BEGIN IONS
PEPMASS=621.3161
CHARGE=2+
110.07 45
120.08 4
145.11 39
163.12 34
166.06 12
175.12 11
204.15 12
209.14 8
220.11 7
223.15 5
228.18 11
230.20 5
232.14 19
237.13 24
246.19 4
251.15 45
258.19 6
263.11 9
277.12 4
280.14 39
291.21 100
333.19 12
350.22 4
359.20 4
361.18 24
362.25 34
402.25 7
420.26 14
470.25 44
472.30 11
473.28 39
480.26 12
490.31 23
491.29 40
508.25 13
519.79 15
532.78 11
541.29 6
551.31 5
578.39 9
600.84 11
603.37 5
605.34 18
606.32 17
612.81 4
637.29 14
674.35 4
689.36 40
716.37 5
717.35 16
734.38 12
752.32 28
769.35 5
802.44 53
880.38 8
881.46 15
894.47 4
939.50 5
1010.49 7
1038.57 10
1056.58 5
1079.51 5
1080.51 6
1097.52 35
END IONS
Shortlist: {"[+144.1021]-SEFEDQAK[+144.1021]": "99%"}
Modifications: an iTRAQ 4-plex tag on the N-terminus and an iTRAQ 4-plex tag on K8 | Chemical formula: C48[13C]6H84N12[15N]2O19 | Theoretical neutral mass: 1240.6179 Da | Precursor mass error: -0.2 ppm | Share of listed intensity explained: 43% | Bond coverage: 7 of 7 | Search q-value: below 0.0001 | Observed mass: 1240.618 Da
Matched peaks:
  120.08 immonium F
  145.11 whole tag
  204.15 a1
  232.14 b1
  291.21 y1
  333.19 a2
  361.18 b2
  362.25 y2
  472.30 y3-H2O
  473.28 y3-NH3
  480.26 a3
  490.31 y3
  508.25 b3
  605.34 y4
  612.81 precursor-NH3²⁺
  637.29 b4
  716.37 y5-H2O
  717.35 y5-NH3
  734.38 y5
  752.32 b5
  880.38 b6
  881.46 y6
  1010.49 y7

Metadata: Species: Mus musculus. The sample: material: sperm; itraq mix: Cmtm4 knockout and wild type. Cleaved with trypsin. MS instrument: Q Exactive.